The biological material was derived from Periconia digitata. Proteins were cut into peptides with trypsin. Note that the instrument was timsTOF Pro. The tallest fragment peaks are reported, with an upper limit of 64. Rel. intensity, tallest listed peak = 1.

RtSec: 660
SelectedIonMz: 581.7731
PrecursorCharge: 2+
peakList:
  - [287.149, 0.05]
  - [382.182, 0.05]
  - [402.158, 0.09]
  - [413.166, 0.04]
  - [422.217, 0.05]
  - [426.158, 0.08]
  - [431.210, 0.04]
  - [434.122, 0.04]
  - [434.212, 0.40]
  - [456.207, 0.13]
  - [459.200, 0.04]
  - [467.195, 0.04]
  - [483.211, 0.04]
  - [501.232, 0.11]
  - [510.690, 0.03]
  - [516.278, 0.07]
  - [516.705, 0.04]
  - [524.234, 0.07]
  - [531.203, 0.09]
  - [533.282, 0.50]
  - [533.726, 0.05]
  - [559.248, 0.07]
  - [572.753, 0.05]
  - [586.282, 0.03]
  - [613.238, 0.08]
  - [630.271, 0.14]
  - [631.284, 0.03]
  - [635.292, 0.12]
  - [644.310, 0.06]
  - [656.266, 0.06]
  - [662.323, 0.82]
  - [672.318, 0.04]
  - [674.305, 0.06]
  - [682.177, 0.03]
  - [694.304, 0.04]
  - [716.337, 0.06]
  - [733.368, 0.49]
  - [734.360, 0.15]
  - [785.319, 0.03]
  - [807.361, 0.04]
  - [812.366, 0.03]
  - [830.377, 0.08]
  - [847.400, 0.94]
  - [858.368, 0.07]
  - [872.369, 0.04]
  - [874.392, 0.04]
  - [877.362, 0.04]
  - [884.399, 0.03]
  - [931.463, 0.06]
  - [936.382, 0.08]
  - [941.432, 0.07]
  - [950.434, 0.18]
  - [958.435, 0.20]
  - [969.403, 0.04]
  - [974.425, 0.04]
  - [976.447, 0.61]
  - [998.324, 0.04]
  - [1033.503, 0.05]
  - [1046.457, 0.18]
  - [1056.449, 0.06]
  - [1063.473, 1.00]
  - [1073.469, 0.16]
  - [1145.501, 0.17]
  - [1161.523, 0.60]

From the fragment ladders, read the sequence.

The precursor, m/z 581.7731 with charge state 2+, has neutral mass 1161.532 Da.

y series from the C-terminal end, starting value H2O + H+ (19.018):
y 434.212: +415.194 = a gap that this step does not resolve
y 533.282: +99.070 = V
y 662.323: +129.041 = E
y 733.368: +71.045 = A
y 847.400: +114.032 = N
y 976.447: +129.047 = E
y 1063.473: +87.026 = S
From the last y ion up to MH+: 99.07 = V

The b series is read from the N-terminus and starts from a proton (1.007):
b 501.232: +500.225 = a gap that this step does not resolve
b 630.271: +129.039 = E

What the steps support is VSENAEV{415.194}; they leave the rest open.

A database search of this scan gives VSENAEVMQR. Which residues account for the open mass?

MQR weighs 415.200, for the gap of 415.194.
Total: 1161.545 Da calculated, 1161.532 Da from the precursor.

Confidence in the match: confident, 99%
What each peak is: 402.158 SENA internal | 413.166 b4-NH3+ | 434.212 y3+ | 483.211 b5-H2O+ | 501.232 b5+ | 533.282 y4+ | 613.238 b6-NH3+ | 630.271 b6+ | 644.310 y5-H2O+ | 662.323 y5+ | 716.337 y6-NH3+ | 733.368 y6+ | 830.377 y7-NH3+ | 847.400 y7+ | 958.435 y8-H2O+ | 976.447 y8+ | 1046.457 y9-NH3+ | 1063.473 y9+